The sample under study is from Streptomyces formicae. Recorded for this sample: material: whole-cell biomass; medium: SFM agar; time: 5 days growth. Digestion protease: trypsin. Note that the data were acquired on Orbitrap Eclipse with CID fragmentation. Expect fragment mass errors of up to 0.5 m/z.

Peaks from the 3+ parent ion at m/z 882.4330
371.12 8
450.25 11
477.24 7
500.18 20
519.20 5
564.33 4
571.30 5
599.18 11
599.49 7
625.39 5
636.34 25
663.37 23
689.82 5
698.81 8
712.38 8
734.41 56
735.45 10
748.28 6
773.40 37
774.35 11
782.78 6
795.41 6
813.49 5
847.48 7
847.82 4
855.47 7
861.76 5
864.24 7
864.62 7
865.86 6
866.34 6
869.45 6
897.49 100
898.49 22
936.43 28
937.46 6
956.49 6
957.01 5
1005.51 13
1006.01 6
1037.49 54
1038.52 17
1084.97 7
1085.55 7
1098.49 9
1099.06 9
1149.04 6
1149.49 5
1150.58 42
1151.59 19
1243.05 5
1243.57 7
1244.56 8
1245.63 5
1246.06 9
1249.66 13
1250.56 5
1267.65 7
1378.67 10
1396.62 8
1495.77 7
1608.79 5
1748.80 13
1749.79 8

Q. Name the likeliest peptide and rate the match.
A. {"(+304.21)-GDSVAYPSGEEVITYHWTSSR": "very high, 99%"}

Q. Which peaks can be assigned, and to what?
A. [(897.49, "b6+"), (734.41, "b5+"), (1037.49, "y8+"), (1150.58, "y9+"), (773.40, "y6+"), (936.43, "y7+"), (636.34, "y5+"), (663.37, "b4+"), (898.49, "b6+ M+1"), (1151.59, "y9+ M+1"), (1038.52, "y8+ M+1"), (1005.51, "b16++"), (1249.66, "y10+"), (1748.80, "y15+"), (774.35, "y6+ M+1"), (450.25, "y4+"), (735.45, "b5+ M+1"), (1378.67, "y11+"), (1098.49, "b17++"), (1396.62, "b11+"), (1749.79, "y15+ M+1"), (698.81, "b11++"), (477.24, "b2+"), (855.47, "b14++"), (1267.65, "b10+"), (1495.77, "b12+"), (1084.97, "y19++"), (869.45, "a6+"), (748.28, "b12++"), (956.49, "y16++"), (782.78, "y13++"), (937.46, "y7+ M+1"), (1149.04, "b18++"), (1250.56, "y10+ M+1"), (1608.79, "b13+"), (519.20, "y8++"), (564.33, "b3+")]

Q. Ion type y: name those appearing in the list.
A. y4, y5, y6, y7, y8, y9, y10, y11, y13, y15, y16 and y19.

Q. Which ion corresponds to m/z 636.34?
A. The peak at m/z 636.34 comes from y5+, that is, the last 5 residues (WTSSR), charge 1+.

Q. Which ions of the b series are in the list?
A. b2, b3, b4, b5, b6, b10, b11, b12, b13, b14, b16, b17 and b18.

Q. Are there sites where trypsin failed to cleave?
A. Count: 0.